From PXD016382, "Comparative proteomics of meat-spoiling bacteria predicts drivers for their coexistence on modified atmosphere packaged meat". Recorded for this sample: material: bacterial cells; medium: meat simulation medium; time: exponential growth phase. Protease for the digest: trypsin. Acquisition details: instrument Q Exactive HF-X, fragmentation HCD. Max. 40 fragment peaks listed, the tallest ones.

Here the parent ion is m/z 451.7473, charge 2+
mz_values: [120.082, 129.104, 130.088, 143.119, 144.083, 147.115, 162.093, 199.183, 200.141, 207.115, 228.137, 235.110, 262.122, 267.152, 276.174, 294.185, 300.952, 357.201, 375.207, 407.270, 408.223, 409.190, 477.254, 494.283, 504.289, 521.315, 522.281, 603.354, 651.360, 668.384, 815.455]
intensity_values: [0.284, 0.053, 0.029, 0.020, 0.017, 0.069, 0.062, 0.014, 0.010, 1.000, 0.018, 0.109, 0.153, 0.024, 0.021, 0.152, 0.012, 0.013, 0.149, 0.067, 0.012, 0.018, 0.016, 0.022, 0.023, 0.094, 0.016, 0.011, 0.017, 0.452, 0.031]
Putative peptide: SFFNLFK - 99%
Molecular formula: C46H63N9O10
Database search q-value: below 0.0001
Residues the ladder does not order: none
Ions assigned:
147.115	y1 +K
294.185	y2 +F
407.270	y3 +L
521.315	y4 +N
668.384	y5 +F
815.455	y6 +F
235.110	b2 +SF
129.104	y1-H2O
130.088	y1-NH3
276.174	y2-H2O
504.289	y4-NH3
651.360	y5-NH3
207.115	a2
200.141	NL-CO internal
228.137	NL internal
262.122	FN internal
375.207	FNL internal
409.190	FFN internal
120.082	Imm-F